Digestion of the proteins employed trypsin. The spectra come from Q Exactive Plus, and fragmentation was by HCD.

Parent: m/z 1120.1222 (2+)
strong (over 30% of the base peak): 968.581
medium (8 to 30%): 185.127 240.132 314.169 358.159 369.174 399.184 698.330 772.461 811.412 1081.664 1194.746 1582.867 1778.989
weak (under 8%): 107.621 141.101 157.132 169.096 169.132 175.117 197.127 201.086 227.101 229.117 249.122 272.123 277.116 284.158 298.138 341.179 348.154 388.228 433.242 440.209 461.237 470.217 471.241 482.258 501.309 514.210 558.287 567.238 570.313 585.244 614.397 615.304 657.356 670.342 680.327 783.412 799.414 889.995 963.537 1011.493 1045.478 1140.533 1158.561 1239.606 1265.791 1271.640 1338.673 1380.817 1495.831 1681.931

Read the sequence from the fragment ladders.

The precursor at m/z 1120.1222 with charge 2+ has a neutral mass of 2238.230 Da.

Series: y; read from: C-terminus; start: water plus a proton (19.018):
y1 175.117: +156.099 = R
y3 388.228: +213.111 = a gap that fits G + R, or N + V (order open)
y4 501.309: +113.081 = L/I
y5 614.397: +113.088 = L/I
y7 772.461: +158.064 = a gap that fits A + S, or G + T (order open)
y9 968.581: +196.120 = a gap that fits P + V (order open)
y10 1081.664: +113.083 = L/I
y11 1194.746: +113.082 = L/I
y12 1265.791: +71.045 = A
y13 1380.817: +115.026 = D
y14 1495.831: +115.014 = D
y15 1582.867: +87.036 = S
y16 1681.931: +99.064 = V
y17 1778.989: +97.058 = P
Beyond the last y ion, up to the whole peptide (MH+): 460.25 = a gap of unknown composition

We read the b series from the N-terminus, starting from a proton (1.007):
b2 185.127: +184.120 = a gap that fits A + L/I (order open)
b3 314.169: +129.042 = E
b4 461.237: +147.068 = F
b5 558.287: +97.050 = P
b6 657.356: +99.069 = V
b 1045.478: +388.122 = a gap of unknown composition
b 1158.561: +113.083 = L/I
b 1271.640: +113.079 = L/I

Result: {184.120}EFPVSDDALL{196.120}{158.064}LL{213.111}R, incomplete where a mass is shown. L is written for L/I.

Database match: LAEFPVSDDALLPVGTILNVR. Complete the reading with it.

184.120 = LA (calculated 184.121)
196.120 = PV (calculated 196.121)
158.064 = GT (calculated 158.069)
213.111 = NV (calculated 213.111)
The whole peptide comes to 2238.226 Da, against 2238.230 measured.

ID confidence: 99%
Fragment ions: 157.132 is a_2, 169.132 is internal-PV-CO, 175.117 is y_1, 185.127 is b_2, 197.127 is internal-PV, 201.086 is internal-AE, 249.122 is internal-EF-CO, 277.116 is internal-EF, 284.158 is internal-PVS, 314.169 is b_3, 348.154 is internal-AEF, 388.228 is y_3, 399.184 is internal-PVSD, 433.242 is a_4, 461.237 is b_4, 501.309 is y_4, 514.210 is internal-PVSDD, 558.287 is b_5, 585.244 is internal-PVSDDA, 614.397 is y_5, 657.356 is b_6, 772.461 is y_7, 889.995 is y_17²⁺, 963.537 is y_18²⁺, 968.581 is y_9, 1045.478 is b_10, 1081.664 is y_10, 1158.561 is b_11, 1194.746 is y_11, 1265.791 is y_12, 1271.640 is b_12, 1380.817 is y_13, 1495.831 is y_14, 1582.867 is y_15, 1681.931 is y_16, 1778.989 is y_17